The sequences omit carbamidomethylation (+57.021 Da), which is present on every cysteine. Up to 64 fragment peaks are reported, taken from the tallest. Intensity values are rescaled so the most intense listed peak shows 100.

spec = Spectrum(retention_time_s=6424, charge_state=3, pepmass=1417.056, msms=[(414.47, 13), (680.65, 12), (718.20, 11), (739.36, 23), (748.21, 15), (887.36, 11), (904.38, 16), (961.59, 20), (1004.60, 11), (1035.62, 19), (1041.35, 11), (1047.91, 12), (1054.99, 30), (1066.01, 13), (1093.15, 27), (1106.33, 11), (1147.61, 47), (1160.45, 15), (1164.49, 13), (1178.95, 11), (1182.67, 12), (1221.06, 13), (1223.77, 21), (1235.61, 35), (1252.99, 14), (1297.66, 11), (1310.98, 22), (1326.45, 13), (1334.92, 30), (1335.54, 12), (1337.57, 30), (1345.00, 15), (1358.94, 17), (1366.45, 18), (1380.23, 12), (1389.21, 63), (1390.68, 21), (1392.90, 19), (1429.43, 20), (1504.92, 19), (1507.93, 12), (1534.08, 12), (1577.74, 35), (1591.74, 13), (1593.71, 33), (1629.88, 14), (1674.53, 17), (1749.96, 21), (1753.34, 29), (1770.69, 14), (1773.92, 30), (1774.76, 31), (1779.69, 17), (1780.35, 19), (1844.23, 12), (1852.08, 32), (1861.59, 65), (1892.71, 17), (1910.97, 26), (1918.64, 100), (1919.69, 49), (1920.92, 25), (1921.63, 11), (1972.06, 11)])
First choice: AAIRDPDPVVFLENELLYGESFPVSDEVLDSSFALPIGK [highly likely, 90%]
Modified residues: none
Calculated monoisotopic mass: 4248.1518 Da
Share of listed intensity explained: 31%
Observed mass: 4248.146 Da
Order taken from the database: A1-D7, P8-L16, Y18-E20, S21-F22, P23-V24, D26-V28, L29-S32, F33-L35, P36-K39
Peak identities:
mz,ion
739.36,b7
887.36,y17^2+
1004.60,y19^2+
1147.61,y11
1178.95,y22^2+
1235.61,y23^2+
1380.23,b25^2+
1577.74,y15
1753.34,b32^2+
1773.92,y17
1774.76,y17 isotope
1861.59,y34^2+ or b34^2+
1918.64,b35^2+

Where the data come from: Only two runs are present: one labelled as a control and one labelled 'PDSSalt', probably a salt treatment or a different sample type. enzyme=trypsin. The method of fragmentation was CID. The fragment scans are low resolution (about ±0.5 m/z).